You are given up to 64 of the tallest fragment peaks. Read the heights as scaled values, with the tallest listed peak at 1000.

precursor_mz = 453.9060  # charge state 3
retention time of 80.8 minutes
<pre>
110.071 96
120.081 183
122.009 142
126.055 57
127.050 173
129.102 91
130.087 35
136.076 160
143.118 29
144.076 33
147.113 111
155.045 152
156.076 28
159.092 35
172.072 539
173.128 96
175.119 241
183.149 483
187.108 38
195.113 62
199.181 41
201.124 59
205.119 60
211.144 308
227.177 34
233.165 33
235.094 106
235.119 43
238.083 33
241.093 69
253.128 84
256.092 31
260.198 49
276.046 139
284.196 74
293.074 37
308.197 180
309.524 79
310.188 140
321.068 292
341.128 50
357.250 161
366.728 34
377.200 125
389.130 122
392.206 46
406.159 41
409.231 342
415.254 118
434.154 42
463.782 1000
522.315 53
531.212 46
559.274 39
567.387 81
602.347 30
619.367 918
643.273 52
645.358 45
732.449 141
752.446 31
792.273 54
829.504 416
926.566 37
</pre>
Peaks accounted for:
- immonium H, 110.071
- a2+, 144.076
- b2-NH3+, 155.045
- b2+, 172.072
- y1+, 175.119
- internal LP-CO, 183.149
- internal PP, 195.113
- y3++, 205.119
- internal LP, 211.144
- internal PH, 235.119
- a3+, 293.074
- internal LPP, 308.197
- y5++, 310.188
- b3+, 321.068
- y6++, 366.728
- y3-NH3+, 392.206
- a4+, 406.159
- y3+, 409.231
- y7++, 415.254
- b4+, 434.154
- y8++, 463.782
- y4+, 522.315
- y5-NH3+, 602.347
- y5+, 619.367
- y6+, 732.449
- y7+, 829.504
- y8+, 926.566
Putative IDs:
1) GNC[Methylthio]LPPLPLPHR: 0.99
PTMs: methylthio (MMTS) blocking on C3
Chemical formula: C60H98N18O14S2
Mass error: +0.8 ppm
Matched intensity: 68%
Species: Rattus norvegicus
Precursor neutral mass: 1358.696 Da
Order not fixed by the main ion series: G1-N2, P10-H11

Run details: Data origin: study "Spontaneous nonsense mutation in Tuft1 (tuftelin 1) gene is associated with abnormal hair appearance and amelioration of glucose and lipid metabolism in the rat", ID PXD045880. The origin of the sample is Rattus norvegicus. Protease used: trypsin. Acquisition details: instrument Orbitrap Exploris 480, fragmentation HCD.